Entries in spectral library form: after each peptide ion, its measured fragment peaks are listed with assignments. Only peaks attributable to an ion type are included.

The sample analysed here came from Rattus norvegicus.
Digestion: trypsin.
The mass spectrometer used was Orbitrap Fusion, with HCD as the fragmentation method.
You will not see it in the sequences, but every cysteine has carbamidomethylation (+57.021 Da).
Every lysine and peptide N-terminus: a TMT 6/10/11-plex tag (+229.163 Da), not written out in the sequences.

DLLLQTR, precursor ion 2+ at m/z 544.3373
• 158.092/1550 = y1-NH3
• 175.119/3590 = y1
• 199.181/495 = internal-LL-CO
• 227.176/530 = internal-LL
• 230.170/2237 = cleaved tag
• 242.150/551 = internal-LQ
• 259.140/1366 = y2-NH3
• 276.167/784 = y2
• 340.260/247 = internal-LLL
• 345.198/3751 = b1
• 387.199/589 = y3-NH3
• 404.226/656 = y3
• 430.287/1478 = a2
• 458.282/5235 = b2
• 500.283/401 = y4-NH3
• 517.310/964 = y4
• 535.333/810 = precursor-H2O++
• 571.366/10000 = b3
• 613.368/192 = y5-NH3
• 630.394/1259 = y5
• 656.455/662 = a4
• 684.450/4559 = b4
• 726.451/181 = y6-NH3
• 743.478/6510 = y6
• 784.514/369 = a5
• 812.509/1704 = b5
Certainty: 98%

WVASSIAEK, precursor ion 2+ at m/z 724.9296
• 159.092/120 = immonium W
• 230.170/10000 = cleaved tag
• 376.276/2406 = y1
• 388.255/2174 = a1
• 416.250/4585 = b1
• 487.323/715 = a2
• 505.319/1244 = y2
• 515.318/2413 = b2
• 558.361/140 = a3
• 576.356/2163 = y3
• 586.356/1678 = b3
• 645.393/244 = a4
• 655.377/268 = b4-H2O
• 673.388/1140 = b4
• 689.440/695 = y4
• 715.926/125 = precursor-H2O++
• 732.425/477 = a5
• 742.409/923 = b5-H2O
• 760.420/1548 = b5
• 776.472/903 = y5
• 845.506/344 = a6
• 855.493/357 = b6-H2O
• 863.504/1000 = y6
• 873.504/634 = b6
• 916.536/206 = y7-H2O
• 934.541/1415 = y7
• 944.540/660 = b7
• 1033.610/954 = y8
• 1073.583/367 = b8
Certainty: 99%

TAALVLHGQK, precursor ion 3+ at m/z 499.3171
• 167.092/227 = internal-HG-CO
• 195.087/897 = internal-HG
• 223.155/368 = internal-LH-CO
• 230.170/5293 = cleaved tag
• 251.150/469 = internal-LH
• 303.223/208 = a1
• 331.218/591 = b1
• 341.198/204 = y4-NH3++
• 349.711/2460 = y4++
• 374.261/199 = a2
• 376.276/3564 = y1
• 402.256/1495 = b2
• 445.298/608 = a3
• 473.292/6348 = b3
• 487.308/543 = y2-NH3
• 504.335/1516 = y2
• 544.329/297 = y3-NH3
• 558.382/1018 = a4
• 561.356/8228 = y3
• 586.377/10000 = b4
• 657.450/678 = a5
• 685.445/6011 = b5
• 698.415/2040 = y4
• 798.529/1602 = b6
• 811.499/588 = y5
Certainty: 99%